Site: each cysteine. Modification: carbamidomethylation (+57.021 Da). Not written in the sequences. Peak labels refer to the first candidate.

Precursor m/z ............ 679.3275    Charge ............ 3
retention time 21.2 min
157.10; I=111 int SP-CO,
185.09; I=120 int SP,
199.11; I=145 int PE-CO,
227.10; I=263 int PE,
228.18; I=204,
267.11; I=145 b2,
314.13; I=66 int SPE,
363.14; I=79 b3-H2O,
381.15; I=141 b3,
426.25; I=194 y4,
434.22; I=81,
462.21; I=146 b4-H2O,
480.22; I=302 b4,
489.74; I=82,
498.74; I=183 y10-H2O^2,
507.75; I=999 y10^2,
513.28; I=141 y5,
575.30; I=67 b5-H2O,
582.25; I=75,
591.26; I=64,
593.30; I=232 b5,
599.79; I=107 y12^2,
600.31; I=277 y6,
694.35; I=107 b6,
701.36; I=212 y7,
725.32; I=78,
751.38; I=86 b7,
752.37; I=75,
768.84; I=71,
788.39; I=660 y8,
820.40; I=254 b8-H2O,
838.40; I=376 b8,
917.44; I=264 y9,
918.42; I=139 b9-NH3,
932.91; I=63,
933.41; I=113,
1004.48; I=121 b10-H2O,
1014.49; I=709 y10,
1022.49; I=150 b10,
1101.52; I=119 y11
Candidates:
1. EHNVITGSPSPESTSSPGPR, 0.99
Error: +0.0 ppm
Matched intensity: 88%
Bonds covered: 15 of 19
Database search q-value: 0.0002
Species: Equus caballus
Observed mass: 2034.961 Da

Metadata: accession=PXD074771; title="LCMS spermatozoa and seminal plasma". Source organism: Equus caballus. Paired proteomic comparison of seminal plasma and spermatozoa fractions obtained from the same ejaculates of adult stallions. The aim is to compare abundance-based functional specialization between the two semen compartments. Enzymatic digestion was performed using trypsin. Fragmentation was carried out by HCD, with Q Exactive HF as the instrument.